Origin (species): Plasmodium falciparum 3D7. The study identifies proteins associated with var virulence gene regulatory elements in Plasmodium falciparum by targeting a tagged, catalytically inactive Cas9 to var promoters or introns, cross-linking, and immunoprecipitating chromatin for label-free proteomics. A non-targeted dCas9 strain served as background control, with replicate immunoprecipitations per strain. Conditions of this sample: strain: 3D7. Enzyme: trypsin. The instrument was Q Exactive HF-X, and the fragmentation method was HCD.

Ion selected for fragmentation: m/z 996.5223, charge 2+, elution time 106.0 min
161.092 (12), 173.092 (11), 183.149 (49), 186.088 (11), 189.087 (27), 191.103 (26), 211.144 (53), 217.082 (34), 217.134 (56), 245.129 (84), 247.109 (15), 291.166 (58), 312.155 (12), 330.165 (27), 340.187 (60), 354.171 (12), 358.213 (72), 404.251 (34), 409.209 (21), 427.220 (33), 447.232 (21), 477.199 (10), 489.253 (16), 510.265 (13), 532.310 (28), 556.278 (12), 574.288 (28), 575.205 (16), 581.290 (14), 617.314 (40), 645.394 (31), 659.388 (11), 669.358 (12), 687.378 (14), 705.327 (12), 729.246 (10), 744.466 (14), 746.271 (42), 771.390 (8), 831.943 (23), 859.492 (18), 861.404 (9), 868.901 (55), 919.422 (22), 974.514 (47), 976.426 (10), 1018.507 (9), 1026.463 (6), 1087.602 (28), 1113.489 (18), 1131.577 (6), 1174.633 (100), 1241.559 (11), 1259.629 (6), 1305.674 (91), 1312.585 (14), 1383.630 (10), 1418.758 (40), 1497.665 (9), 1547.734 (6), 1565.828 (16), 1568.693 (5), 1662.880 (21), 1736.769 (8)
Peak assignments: internal LP-CO (183.149), a2 (189.087), internal LP (211.144), b2 (217.082), internal PF-CO (217.134), internal PF (245.129), y3 (291.166), b3-H2O (312.155), b3 (330.165), internal LPF (358.213), y4 (404.251), b4-H2O (409.209), b4 (427.220), internal PFLM (489.253), y5 (532.310), b5-H2O (556.278), b5 (574.288), y6 (645.394), b6-H2O (669.358), b6 (687.378), y7 (744.466), y15(2+) (831.943), y8 (859.492), y9 (974.514), y10 (1087.602), y11 (1174.633), y12 (1305.674), y13 (1418.758), y14 (1565.828), y15 (1662.880)
ID: TDLPFLMSIDDVLQISGK [99%]
PTMs: none
Elemental formula: C89H146N20O29S
Intensity explained: 67%
Cleavages seen: 14 of 17
Protein match: Elongation factor Tu (PF3D7_1330600, Q8IE20)